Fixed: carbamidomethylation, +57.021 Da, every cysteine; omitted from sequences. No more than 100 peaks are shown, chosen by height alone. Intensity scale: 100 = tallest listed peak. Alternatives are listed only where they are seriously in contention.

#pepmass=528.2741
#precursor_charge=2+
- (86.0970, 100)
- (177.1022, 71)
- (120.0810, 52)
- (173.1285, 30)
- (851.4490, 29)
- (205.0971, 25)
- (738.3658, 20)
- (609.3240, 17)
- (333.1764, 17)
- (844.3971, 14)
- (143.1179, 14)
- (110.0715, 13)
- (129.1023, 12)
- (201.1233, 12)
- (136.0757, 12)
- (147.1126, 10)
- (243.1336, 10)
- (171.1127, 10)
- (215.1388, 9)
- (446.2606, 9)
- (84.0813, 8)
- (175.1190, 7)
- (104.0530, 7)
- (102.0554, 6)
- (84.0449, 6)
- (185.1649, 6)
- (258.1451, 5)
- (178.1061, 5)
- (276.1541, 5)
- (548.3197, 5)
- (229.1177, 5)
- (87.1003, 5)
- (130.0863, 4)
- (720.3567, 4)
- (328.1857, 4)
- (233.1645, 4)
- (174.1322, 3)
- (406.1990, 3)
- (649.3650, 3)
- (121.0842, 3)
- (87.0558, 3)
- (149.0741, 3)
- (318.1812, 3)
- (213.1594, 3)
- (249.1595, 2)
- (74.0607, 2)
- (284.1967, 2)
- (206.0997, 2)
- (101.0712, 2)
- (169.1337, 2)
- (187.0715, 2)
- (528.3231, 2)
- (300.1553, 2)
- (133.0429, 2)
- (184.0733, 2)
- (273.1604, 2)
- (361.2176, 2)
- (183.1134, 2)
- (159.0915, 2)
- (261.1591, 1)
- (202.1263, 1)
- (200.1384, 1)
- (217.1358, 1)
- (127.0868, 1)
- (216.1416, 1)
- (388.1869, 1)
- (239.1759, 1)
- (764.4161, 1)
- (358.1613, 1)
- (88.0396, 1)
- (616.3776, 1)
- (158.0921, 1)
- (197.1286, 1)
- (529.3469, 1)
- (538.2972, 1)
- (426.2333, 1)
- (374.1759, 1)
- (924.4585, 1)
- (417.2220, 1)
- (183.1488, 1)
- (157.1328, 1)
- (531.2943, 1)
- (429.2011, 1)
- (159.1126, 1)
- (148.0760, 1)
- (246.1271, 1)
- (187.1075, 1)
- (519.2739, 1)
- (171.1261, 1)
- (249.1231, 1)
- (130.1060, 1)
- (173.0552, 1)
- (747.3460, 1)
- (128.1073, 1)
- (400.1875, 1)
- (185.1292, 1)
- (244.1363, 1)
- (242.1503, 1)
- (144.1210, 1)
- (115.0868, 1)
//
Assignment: GFLEYLGEK (almost certain)
PTMs: none
Formula: C50H74N10O15
Error: +0.1 ppm
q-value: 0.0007
Protein: C2H2-type domain-containing protein (NEMVEDRAFT_v1g184519, A7S1H2)
Protein positions: 186-194
Species: Nematostella vectensis
Precursor neutral mass: 1054.534 Da
Order not shown by the fragments: G1-F2
Peak labels:
147.1126	y1
276.1541	y2
333.1764	y3
446.2606	y4
609.3240	y5
738.3658	y6
851.4490	y7
426.2333	y7++
205.0971	b2
318.1812	b3
129.1023	y1-H2O
130.0863	y1-NH3
258.1451	y2-H2O
720.3567	y6-H2O
417.2220	y7-H2O++
177.1022	a2
143.1179	int(LG-CO)
171.1127	int(LG)
187.0715	int(GE)
215.1388	int(LE-CO)
233.1645	int(FL-CO)
243.1336	int(LE)
261.1591	int(FL)
300.1553	int(LGE)
388.1869	int(LEY-H2O)
406.1990	int(LEY)
84.0449	immonium E-H2O
84.0813	immonium K-NH3
86.0970	immonium L/I
102.0554	immonium E
120.0810	immonium F
136.0757	immonium Y
87.1003	immonium L/I iso1
121.0842	immonium F iso1
130.1060	y1-H2O iso1
144.1210	int(LG-CO) iso1
178.1061	a2 iso1
206.0997	b2 iso1
216.1416	int(LE-CO) iso1
244.1363	int(LE) iso1

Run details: The sample was sourced from Nematostella vectensis. Protein digestion was performed with trypsin. Source instrument: Q Exactive. Charge deconvolution was applied to those fragments whose charge was readable.